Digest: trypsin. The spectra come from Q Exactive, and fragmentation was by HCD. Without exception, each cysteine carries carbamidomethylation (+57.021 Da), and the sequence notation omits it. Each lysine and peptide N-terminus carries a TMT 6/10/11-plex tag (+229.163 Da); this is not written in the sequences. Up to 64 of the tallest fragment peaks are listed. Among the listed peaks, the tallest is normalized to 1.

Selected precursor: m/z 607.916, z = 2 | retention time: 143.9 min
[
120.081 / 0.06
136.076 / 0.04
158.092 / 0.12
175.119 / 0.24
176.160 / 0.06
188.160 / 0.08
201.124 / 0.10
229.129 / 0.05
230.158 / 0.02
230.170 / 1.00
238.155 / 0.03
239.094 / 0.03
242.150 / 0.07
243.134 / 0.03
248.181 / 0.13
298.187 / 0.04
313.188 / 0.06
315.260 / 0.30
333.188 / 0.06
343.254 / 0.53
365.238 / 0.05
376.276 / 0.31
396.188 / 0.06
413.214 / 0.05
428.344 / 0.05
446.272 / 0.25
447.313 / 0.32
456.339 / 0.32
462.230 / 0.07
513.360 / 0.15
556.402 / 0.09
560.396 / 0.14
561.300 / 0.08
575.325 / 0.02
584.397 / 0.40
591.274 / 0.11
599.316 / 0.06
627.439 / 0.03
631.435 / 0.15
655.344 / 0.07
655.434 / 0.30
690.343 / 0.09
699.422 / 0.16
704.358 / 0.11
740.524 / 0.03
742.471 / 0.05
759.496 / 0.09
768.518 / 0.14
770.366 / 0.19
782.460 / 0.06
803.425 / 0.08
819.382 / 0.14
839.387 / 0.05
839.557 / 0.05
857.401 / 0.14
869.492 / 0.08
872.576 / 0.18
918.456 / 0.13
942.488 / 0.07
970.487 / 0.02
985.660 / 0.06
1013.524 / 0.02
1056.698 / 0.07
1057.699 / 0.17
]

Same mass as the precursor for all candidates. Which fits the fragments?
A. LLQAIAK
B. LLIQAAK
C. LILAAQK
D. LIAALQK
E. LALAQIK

A, LLQAIAK. The number of matched b and y ions is 12 for A, 8 for B, 6 for C, 6 for D and 4 for E.

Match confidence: 0.99
Explained peaks: cleaved tag (230.170) | int. LQ (242.150) | int. LQA (313.188) | a1 (315.260) | b1 (343.254) | y1 (376.276) | a2 (428.344) | y2 (447.313) | b2 (456.339) | a3 (556.402) | y3 (560.396) | b3 (584.397) | a4 (627.439) | y4 (631.435) | b4 (655.434) | a5 (740.524) | y5-NH3 (742.471) | y5 (759.496) | b5 (768.518) | b6 (839.557) | y6 (872.576)